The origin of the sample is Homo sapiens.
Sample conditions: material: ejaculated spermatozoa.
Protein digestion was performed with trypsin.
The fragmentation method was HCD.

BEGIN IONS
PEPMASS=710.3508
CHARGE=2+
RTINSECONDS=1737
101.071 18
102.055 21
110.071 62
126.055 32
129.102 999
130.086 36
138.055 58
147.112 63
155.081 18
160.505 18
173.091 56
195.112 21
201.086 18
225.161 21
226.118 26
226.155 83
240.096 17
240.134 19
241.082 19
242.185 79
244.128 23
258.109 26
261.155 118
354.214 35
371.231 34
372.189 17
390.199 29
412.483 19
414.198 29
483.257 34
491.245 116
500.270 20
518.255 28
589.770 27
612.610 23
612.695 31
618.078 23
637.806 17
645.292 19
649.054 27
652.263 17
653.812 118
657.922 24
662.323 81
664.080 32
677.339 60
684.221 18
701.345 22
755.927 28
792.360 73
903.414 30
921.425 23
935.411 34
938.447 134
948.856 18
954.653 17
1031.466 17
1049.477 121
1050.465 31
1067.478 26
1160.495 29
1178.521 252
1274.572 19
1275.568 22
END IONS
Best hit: LKEEQN(deam)SVTENK, 0.95
PTMs: deamidation on N6
Elemental formula: C58H98N16O25
Mass error: -1.3 ppm
Intensity explained: 65%
Bonds covered: 10 of 11
Protein: Uncharacterized protein C19orf18 (C19orf18, Q8NEA5)
Position in protein: 191-202
Organism: Homo sapiens
Residues whose order the peaks leave open: S7-V8
Fragment assignments: 147.112 -> y1, 261.155 -> y2, 390.199 -> y3, 491.245 -> y4, 677.339 -> y6, 792.360 -> y7, 1049.477 -> y9, 1178.521 -> y10, 589.770 -> y10^2, 653.812 -> y11^2, 242.185 -> b2, 371.231 -> b3, 500.270 -> b4, 372.189 -> b6^2, 129.102 -> y1-18, 130.086 -> y1-17, 244.128 -> y2-17, 903.414 -> y8-17, 1031.466 -> y9-18, 1160.495 -> y10-18, 645.292 -> y11-17^2, 225.161 -> b2-17, 701.345 -> precursor-18^2, 101.071 -> imm Q, 102.055 -> imm E